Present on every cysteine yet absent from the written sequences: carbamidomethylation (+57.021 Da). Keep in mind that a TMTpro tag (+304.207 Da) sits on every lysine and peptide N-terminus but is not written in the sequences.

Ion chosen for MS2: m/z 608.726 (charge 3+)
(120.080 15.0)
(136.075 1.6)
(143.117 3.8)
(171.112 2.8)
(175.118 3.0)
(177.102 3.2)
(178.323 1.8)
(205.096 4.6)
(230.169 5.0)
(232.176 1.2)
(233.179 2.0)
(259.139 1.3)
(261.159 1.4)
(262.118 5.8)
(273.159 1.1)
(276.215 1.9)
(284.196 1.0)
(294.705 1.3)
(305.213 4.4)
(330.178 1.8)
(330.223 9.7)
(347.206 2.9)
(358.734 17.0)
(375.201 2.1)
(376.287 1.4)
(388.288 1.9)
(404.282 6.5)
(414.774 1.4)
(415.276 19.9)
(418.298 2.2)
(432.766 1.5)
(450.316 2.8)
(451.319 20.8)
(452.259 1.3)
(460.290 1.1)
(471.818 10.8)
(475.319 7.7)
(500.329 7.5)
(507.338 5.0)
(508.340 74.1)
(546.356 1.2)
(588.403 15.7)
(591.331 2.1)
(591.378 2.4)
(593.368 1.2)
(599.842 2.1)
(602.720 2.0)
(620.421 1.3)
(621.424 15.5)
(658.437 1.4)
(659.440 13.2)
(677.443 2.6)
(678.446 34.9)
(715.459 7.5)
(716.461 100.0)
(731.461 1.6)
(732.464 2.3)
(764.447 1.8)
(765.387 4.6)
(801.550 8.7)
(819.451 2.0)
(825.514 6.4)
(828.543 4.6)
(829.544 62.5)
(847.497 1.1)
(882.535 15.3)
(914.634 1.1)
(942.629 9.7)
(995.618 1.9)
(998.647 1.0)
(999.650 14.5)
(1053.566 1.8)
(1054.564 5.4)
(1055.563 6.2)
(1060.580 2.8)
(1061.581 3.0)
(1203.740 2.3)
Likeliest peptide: VALAGLLGFGLGK
Confidence: very high
Could also be: nothing close
Chemical formula: C74[13C]14H148N16[15N]4O20
Calculated mass: 1823.1530 Da
Matched intensity: 73%
Bond coverage: 12 of 12
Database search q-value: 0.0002
Protein match: OCIA domain-containing protein 2 (OCIAD2, Q56VL3)
Protein positions: 87-99
Species: Homo sapiens
Neutral mass: 1823.156 Da
Residues whose order the peaks leave open: none
Ions assigned:
| m/z | ion |
|---|---|
| 120.080 | immonium F |
| 143.117 | internal GL-CO |
| 171.112 | internal GL |
| 177.102 | internal GF-CO |
| 205.096 | internal GF |
| 262.118 | internal GFG |
| 284.196 | internal GLL |
| 305.213 | cleaved tag |
| 375.201 | internal LGFG |
| 376.287 | a1 |
| 404.282 | b1 |
| 451.319 | y1 |
| 475.319 | b2 |
| 508.340 | y2 |
| 588.403 | b3 |
| 602.720 | p-H2O^3 |
| 621.424 | y3 |
| 659.440 | b4 |
| 678.446 | y4 |
| 716.461 | b5 |
| 801.550 | a6 |
| 825.514 | y5 |
| 829.544 | b6 |
| 882.535 | y6 |
| 914.634 | a7 |
| 942.629 | b7 |
| 995.618 | y7 |
| 999.650 | b8 |
| 1203.740 | b10 |

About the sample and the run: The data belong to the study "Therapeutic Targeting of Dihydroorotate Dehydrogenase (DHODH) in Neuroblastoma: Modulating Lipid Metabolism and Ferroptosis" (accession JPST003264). The biological source of the sample is Homo sapiens. Cells lysed in SDC/SLS phase-transfer buffer, reduced, alkylated, Lys-C/trypsin digested, TMTpro 18-plex labelled, pooled, high-pH reversed-phase fractionated into 8 fractions; nano-LC C18 50 min gradient, Orbitrap Fusion Lumos DDA HCD MS2. The sample: strain: SK-N-BE(2)C; material: cells; medium: DMEM with 10% fetal bovine serum; mixed conditions: Regorafenib vs DMSO vehicle, DHODH shRNA knockdown vs LacZ control; fraction: fraction 7. Protein digestion was performed with trypsin. Acquisition details: instrument Orbitrap Fusion Lumos, fragmentation HCD.